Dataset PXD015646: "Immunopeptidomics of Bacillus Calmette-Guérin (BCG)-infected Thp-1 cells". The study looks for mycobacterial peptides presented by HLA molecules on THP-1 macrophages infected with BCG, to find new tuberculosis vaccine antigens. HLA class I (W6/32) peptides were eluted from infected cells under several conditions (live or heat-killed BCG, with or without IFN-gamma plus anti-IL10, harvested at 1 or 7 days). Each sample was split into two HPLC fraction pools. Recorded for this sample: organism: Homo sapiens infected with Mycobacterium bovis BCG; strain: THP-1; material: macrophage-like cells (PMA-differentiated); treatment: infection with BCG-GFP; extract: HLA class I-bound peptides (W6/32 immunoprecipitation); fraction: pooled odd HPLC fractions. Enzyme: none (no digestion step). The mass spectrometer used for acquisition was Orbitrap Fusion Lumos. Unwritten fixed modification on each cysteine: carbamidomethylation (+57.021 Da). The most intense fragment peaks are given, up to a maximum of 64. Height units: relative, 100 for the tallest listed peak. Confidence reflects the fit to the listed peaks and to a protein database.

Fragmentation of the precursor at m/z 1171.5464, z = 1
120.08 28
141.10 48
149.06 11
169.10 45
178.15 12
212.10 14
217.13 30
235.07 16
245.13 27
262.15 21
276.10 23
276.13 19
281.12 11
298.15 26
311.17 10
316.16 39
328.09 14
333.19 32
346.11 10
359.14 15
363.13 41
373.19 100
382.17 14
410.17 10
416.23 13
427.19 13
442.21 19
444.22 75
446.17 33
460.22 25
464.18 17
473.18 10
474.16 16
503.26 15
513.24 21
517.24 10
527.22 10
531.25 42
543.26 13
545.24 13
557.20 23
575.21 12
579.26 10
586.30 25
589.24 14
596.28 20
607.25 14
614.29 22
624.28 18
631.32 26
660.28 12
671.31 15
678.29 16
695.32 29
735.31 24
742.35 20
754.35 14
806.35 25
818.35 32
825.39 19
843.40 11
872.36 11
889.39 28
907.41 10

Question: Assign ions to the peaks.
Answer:
* 169.10 = b(2)
* 316.16 = b(3)
* 444.22 = b(4)
* 531.25 = b(5)
* 678.29 = b(6)
* 806.35 = b(7)
* 513.24 = b(5)-H2O
* 614.29 = b(6)-CH4SO
* 660.28 = b(6)-H2O
* 742.35 = b(7)-CH4SO
* 843.40 = b(8)-CH4SO
* 889.39 = b(8)-H2O
* 141.10 = a(2)
* 416.23 = a(4)
* 503.26 = a(5)
* 363.13 = int. QSM[Oxidation]
* 373.19 = int. PFQ
* 460.22 = int. PFQS
* 464.18 = int. SM[Oxidation]QT
* 607.25 = int. PFQSM[Oxidation]
* 735.31 = int. PFQSM[Oxidation]Q
* 120.08 = immonium F

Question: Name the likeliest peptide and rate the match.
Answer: APFQSM[Oxidation]QTVF
Confidence: 0.99

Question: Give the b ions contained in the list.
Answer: b2, b3, b4, b5, b6 and b7.

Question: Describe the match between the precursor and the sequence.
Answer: With a calculated m/z of 1171.5452, the error comes to +1.0 ppm.